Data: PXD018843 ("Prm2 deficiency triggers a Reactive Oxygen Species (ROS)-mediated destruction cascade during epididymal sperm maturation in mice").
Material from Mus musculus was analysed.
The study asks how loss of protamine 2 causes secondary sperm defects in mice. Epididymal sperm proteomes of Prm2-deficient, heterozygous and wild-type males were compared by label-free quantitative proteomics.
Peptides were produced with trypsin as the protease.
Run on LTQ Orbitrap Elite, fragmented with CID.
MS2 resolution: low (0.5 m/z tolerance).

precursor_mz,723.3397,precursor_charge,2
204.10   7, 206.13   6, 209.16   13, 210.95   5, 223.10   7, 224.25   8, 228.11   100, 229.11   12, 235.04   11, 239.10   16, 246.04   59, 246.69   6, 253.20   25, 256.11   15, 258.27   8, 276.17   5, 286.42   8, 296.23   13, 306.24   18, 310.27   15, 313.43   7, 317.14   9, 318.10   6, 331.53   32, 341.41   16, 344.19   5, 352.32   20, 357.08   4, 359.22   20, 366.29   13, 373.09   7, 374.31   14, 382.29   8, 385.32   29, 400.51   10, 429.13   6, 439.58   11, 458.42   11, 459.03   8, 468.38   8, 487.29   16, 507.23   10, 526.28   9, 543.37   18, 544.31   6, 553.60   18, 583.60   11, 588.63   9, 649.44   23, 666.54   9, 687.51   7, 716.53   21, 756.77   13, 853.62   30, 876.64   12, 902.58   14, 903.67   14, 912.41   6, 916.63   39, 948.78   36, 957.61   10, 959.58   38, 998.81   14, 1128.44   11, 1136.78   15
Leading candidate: SSAIQGWYNEYK, probability 99%
Modifications: none
Formula: C66H92N16O21
Calculated monoisotopic mass: 1444.6623 Da
Mass error: +1.8 ppm
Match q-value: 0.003
Organism: Mus musculus
Observed mass: 1444.665 Da
Interpreted peaks: b3-H2O (228.11) | b3 (246.04) | y2 (310.27) | b4-H2O (341.41) | b4 (359.22) | y3 (439.58) | b5 (487.29) | b6-H2O (526.28) | y4 (553.60) | y5 (716.53) | b8-NH3 (876.64) | y6 (902.58) | y7 (959.58) | b10 (1136.78)